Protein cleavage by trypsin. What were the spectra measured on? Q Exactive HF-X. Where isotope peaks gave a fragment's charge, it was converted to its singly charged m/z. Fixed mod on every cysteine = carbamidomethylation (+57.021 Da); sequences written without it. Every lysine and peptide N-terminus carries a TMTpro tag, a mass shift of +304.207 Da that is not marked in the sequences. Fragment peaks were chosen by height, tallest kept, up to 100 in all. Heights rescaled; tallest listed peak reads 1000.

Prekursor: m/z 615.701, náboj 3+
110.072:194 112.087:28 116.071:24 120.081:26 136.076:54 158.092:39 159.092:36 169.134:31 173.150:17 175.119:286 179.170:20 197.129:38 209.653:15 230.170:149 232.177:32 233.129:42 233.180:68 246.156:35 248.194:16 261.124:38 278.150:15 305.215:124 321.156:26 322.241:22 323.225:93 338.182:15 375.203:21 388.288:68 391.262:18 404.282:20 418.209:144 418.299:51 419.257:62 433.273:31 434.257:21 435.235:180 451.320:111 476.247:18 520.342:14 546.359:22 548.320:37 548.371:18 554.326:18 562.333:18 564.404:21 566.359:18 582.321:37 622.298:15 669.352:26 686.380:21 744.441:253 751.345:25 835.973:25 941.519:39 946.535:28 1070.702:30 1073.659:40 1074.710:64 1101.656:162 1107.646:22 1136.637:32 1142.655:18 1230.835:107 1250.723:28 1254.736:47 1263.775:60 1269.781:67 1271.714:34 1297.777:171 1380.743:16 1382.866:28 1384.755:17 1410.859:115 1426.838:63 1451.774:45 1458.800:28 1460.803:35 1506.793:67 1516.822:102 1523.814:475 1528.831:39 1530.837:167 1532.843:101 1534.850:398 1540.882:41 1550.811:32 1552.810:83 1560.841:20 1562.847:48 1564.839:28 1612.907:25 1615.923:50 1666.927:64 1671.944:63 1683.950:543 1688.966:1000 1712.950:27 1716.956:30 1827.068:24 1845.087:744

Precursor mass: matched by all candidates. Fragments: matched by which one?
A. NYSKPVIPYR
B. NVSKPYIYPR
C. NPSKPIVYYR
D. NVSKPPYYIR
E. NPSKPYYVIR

A fits best.

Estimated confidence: high, 99%
Fragment annotation: precursor at 1845.09, y1 at 175.12, y6 at 744.44, y3 at 435.24, b6 at 1297.78, b4 at 1101.66, y3-NH3 at 418.21, whole tag at 305.22, b7 at 1410.86, a6 at 1269.78, y9 at 1426.84, b1 at 419.26, y8 at 1263.78, Imm-Y at 136.08, a4 at 1073.66, y1-NH3 at 158.09, b2 at 582.32, y4 at 548.32, Imm-R-NH3 at 112.09, a7 at 1382.87, y2-NH3 at 321.16, b3 at 669.35, a2 at 554.33, a1 at 391.26, y2 at 338.18